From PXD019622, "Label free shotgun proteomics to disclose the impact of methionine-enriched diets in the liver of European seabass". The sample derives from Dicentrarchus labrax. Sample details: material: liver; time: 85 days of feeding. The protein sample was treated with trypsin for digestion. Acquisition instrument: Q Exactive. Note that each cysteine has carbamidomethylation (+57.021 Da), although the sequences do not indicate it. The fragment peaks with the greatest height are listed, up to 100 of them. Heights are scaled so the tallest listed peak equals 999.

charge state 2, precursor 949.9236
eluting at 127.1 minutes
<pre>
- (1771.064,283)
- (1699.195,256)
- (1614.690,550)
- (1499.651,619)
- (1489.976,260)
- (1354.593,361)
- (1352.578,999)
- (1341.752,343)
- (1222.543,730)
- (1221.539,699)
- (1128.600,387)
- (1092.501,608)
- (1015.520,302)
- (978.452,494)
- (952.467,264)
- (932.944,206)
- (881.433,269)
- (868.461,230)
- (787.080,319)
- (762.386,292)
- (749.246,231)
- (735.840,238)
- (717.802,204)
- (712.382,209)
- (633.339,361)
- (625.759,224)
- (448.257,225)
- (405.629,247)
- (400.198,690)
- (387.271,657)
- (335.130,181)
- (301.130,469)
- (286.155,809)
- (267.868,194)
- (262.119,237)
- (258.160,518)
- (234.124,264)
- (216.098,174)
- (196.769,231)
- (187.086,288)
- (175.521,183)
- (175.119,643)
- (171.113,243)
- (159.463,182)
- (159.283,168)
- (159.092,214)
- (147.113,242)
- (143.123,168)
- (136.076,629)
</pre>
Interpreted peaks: [(175.119, "y1"), (387.271, "y3"), (633.339, "y5"), (762.386, "y6"), (978.452, "y8"), (1092.501, "y9"), (1221.539, "y10"), (1352.578, "y11"), (1499.651, "y12"), (286.155, "b2"), (400.198, "b3"), (258.160, "a2"), (234.124, "internal NF-CO"), (262.119, "internal NF"), (301.130, "internal WN"), (159.092, "Imm-W"), (1222.543, "y10 13C")]
Peptide: VWNFMENSEEMDLVR, 99%
Formula: C82H123N21O27S2; Calculated monoisotopic mass: 1897.8339 Da; From protein: P-type phospholipid transporter (LOC127354138, A0A8C4HAU3); Residues: 428-442; Residues the ladder does not order: V1-W2, S8-E9, M11-D12, L13-V14